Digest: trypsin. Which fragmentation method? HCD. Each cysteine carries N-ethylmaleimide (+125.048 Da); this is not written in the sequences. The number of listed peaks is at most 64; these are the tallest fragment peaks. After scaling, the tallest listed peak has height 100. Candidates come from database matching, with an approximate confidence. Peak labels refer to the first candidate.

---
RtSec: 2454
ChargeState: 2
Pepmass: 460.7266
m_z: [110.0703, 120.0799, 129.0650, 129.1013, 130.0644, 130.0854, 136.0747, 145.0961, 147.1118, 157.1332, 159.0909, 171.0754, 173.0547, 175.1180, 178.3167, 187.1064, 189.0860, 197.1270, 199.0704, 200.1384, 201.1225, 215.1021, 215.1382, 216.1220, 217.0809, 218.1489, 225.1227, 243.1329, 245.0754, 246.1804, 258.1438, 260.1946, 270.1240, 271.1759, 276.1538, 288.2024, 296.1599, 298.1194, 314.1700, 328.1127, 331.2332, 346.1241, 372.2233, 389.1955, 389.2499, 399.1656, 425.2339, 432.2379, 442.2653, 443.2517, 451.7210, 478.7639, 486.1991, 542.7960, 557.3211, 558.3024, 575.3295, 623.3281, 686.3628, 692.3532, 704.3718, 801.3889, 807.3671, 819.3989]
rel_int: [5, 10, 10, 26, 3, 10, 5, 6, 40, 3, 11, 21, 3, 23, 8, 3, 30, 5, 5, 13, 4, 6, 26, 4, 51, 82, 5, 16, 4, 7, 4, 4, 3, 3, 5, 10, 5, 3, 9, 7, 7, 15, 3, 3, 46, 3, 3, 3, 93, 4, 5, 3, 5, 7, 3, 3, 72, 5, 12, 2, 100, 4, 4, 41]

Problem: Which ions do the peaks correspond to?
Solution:
- y1 +R, 175.1180
- y2 +I, 288.2024
- y3 +T, 389.2499
- y4 +W, 575.3295
- y5 +E, 704.3718
- y6 +D, 819.3989
- b2 +TD, 217.0809
- b3 +E, 346.1241
- y2-NH3, 271.1759
- y3-NH3, 372.2233
- y4-H2O, 557.3211
- y4-NH3, 558.3024
- y5-H2O, 686.3628
- y6-H2O, 801.3889
- b2-H2O, 199.0704
- b3-H2O, 328.1127
- a2, 189.0860
- prec-H2O^2, 451.7210
- internal-TI-H2O, 197.1270
- internal-TI, 215.1382
- internal-DE, 245.0754
- Imm-W, 159.0909

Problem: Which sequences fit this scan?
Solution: TDEWTIR
ID confidence: 0.99
Alternative assignments: none close

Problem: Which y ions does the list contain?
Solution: y1, y2, y3, y4, y5 and y6.